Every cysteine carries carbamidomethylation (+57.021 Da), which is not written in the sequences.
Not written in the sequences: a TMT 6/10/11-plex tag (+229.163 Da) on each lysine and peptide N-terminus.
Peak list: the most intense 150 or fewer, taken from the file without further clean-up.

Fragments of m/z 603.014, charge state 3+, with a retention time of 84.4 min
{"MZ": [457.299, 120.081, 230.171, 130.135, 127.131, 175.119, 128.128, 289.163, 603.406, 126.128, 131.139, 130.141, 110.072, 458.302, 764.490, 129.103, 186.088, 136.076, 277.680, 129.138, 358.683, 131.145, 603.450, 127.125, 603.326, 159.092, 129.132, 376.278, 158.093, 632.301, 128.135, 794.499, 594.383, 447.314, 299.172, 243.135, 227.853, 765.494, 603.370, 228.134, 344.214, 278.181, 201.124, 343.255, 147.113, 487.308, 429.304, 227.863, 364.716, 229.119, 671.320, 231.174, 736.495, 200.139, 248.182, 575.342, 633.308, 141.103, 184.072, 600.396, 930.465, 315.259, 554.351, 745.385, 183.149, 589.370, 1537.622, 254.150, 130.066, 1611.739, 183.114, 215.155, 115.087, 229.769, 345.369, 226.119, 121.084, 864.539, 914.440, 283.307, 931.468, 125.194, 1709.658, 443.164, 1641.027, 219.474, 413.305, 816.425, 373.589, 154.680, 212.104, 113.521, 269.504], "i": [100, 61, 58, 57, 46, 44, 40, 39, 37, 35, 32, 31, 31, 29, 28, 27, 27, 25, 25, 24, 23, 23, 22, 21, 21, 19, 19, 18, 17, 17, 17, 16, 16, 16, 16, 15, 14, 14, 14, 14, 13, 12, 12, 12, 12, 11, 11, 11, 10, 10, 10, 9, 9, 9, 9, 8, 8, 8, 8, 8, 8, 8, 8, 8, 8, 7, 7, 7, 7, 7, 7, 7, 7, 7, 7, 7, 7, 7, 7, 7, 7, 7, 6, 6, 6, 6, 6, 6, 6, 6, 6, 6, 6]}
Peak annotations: 457.299 (b2) | 230.171 (intact tag) | 130.135 (reporter ion) | 127.131 (reporter ion) | 175.119 (y1) | 128.128 (reporter ion) | 289.163 (y2) | 126.128 (reporter ion) | 131.139 (reporter ion) | 130.141 (reporter ion) | 458.302 (b2 iso1) | 764.490 (b5) | 129.138 (reporter ion) | 131.145 (reporter ion) | 127.125 (reporter ion) | 129.132 (reporter ion) | 158.093 (y1-17) | 632.301 (y5) | 128.135 (reporter ion) | 299.172 (int(LNA)) | 765.494 (b5 iso1) | 344.214 (b1) | 429.304 (a2) | 231.174 (intact tag iso1) | 736.495 (a5) | 633.308 (y5 iso1) | 930.465 (y8) | 554.351 (b3) | 745.385 (y6) | 931.468 (y8 iso1) | 816.425 (y7)
Possible sequences:
1. NLPPILNALEVDNR 0.99
PTMs: only the fixed ones | Chemical formula: C77[13C]4H136N21[15N]O24 | Share of listed intensity explained: 50% | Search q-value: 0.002 | Residues whose order the peaks leave open: P4-I5, E10-D12

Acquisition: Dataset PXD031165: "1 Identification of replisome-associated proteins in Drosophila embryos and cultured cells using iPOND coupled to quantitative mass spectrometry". In terms of species, the sample is from Drosophila melanogaster. EdU pulse (about 10 min) or thymidine chase (30 min), formaldehyde fixation, click biotinylation, streptavidin capture; trypsin digestion, TMT10plex labelling, MudPIT LC-MS/MS on Exploris 480 (embryos) or Q Exactive HF (S2 cells), Proteome Discoverer search results. Conditions of this sample: extract: iPOND streptavidin pull-down of EdU-labelled nascent chromatin; multiplexed conditions: EdU pulse and thymidine chase replicates. Proteins were proteolysed with trypsin. Ions fragmented via HCD.